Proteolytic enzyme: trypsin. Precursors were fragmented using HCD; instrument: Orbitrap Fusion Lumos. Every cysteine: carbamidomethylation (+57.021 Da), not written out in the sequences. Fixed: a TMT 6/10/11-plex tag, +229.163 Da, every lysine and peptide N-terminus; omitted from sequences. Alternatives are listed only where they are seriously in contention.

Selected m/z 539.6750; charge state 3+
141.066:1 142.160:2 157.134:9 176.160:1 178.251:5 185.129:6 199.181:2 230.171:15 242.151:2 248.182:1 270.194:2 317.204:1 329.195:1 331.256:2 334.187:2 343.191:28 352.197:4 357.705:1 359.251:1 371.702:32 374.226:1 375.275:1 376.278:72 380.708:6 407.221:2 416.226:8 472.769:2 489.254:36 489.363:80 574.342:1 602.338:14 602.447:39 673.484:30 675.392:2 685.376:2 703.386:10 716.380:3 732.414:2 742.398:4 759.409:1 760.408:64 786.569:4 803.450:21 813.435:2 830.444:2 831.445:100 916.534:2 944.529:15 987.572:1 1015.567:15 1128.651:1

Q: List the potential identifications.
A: SGDLTGALALLK - 99%

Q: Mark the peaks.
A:
ion	m/z
int. AL-CO	157.134
int. AL	185.129
whole tag	230.171
int. GAL	242.151
b1	317.204
y1-NH3	359.251
b2	374.226
y1	376.278
b3	489.254
y2	489.363
a4	574.342
b4	602.338
y3	602.447
y4	673.484
a5	675.392
b5-H2O	685.376
b5	703.386
a6	732.414
b6-H2O	742.398
b6	760.408
y5	786.569
a7	803.450
b7-H2O	813.435
b7	831.445
a8	916.534
b8	944.529
a9	987.572
b9	1015.567
b10	1128.651

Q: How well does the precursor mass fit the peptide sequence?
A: The calculated m/z comes out at 539.6711, for an error of +7.2 ppm.

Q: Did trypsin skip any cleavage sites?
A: No, none.